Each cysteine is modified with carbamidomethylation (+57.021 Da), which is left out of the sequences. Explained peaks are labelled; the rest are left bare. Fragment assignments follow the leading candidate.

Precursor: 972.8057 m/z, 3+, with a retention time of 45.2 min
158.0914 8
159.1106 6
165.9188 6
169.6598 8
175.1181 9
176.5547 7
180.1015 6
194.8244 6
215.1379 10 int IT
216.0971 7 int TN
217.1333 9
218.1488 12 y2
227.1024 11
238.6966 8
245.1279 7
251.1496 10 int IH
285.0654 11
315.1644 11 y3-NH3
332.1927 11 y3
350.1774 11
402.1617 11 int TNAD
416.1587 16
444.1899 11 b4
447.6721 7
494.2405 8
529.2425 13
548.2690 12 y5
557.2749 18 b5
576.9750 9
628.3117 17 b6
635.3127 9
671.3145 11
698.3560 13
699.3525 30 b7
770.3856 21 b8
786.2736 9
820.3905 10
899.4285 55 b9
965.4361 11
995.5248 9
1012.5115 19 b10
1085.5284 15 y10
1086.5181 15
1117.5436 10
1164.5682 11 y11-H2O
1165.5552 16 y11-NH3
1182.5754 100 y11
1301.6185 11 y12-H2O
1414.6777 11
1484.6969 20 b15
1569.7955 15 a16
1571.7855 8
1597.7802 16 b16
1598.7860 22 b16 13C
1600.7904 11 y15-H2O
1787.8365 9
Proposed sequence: M(+15.99)S(-18.01)NIIAAAEITNADAIHPGYGFLSENAK
Conf.: 85%
Chemical formula: C128H198N34O42S
Theoretical neutral mass: 2915.4124 Da
Share of listed intensity explained: 63%
Precursor neutral mass: 2915.395 Da
Residues the ladder does not order: M1-I4, T11-A15, G19-L23, S24-E25, A27-K28

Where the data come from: organism=Flavobacterium johnsoniae UW101. Enzyme used for proteolysis: trypsin. Acquired on Orbitrap Fusion Lumos.